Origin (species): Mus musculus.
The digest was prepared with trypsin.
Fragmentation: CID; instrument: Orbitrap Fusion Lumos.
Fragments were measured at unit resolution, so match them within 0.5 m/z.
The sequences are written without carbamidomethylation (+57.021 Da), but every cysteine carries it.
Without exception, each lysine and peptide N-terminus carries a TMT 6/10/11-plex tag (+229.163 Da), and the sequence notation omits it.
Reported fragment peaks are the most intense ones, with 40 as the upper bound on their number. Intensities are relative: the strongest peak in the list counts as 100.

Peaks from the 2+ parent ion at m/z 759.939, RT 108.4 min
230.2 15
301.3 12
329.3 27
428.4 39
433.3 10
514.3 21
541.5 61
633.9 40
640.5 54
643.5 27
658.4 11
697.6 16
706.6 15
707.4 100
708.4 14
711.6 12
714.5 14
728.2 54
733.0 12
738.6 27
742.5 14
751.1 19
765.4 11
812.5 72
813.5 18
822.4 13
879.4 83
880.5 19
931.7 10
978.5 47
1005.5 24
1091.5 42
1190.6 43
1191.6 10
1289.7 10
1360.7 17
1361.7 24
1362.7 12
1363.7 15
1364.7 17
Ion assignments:
a1	301.3
b1	329.3
b2	428.4
y2	433.3
b3	541.5
b4	640.5
b5	697.6
y5	707.4
y5 M+1	708.4
prec-H2O^2	751.1
b6	812.5
b6 M+1	813.5
y6	822.4
y7	879.4
y7 M+1	880.5
y8	978.5
y9	1091.5
y10	1190.6
y10 M+1	1191.6
ID: VVLVGDGGCGK
How sure: 99%
Competing matches: -
Modified residues: only the fixed ones
Bonds covered: 7 of 10
Source protein: Rho-related GTP-binding protein RhoD (Rhod, P97348)
Protein's organism: Mus musculus
Observed mass: 1517.863 Da
Residues whose order the peaks leave open: G7-C9, G10-K11